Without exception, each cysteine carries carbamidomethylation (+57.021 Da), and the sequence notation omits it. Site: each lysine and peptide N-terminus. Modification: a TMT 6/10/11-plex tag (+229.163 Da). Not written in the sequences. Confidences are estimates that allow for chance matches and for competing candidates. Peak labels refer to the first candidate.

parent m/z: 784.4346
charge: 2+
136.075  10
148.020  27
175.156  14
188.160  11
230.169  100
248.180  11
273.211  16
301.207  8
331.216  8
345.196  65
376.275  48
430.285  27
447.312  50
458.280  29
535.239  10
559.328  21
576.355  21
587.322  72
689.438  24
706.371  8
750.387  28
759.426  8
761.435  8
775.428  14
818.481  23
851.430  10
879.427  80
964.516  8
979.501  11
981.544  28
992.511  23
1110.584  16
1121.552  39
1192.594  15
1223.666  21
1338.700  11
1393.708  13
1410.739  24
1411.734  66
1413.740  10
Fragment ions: 376.275: y1+; 447.312: y2+; 576.355: y3+; 689.438: y4+; 818.481: y5+; 981.544: y6+; 1110.584: y7+; 1223.666: y8+; 345.196: b1+; 458.280: b2+; 587.322: b3+; 750.387: b4+; 879.427: b5+; 992.511: b6+; 1121.552: b7+; 1192.594: b8+; 964.516: y6-NH3+; 430.285: a2+; 559.328: a3+; 851.430: a5+; 775.428: precursor-H2O++; 535.239: int. LEYE; 136.075: imm Y; 230.169: whole tag
Call: DLEYELEAK
Match confidence: 99%
Mods: only the fixed ones; Matched intensity: 75%; Backbone bonds with an ion: 8 of 8; From protein: Cingulin-like protein 1 (Cgnl1, Q6AW69); Precursor neutral mass: 1566.855 Da; Residues the ladder does not order: none

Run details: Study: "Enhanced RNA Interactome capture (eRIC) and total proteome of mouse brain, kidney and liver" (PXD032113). In terms of species, the sample is from Mus musculus. Digestion enzyme: trypsin. The spectra were recorded on Orbitrap Fusion Lumos.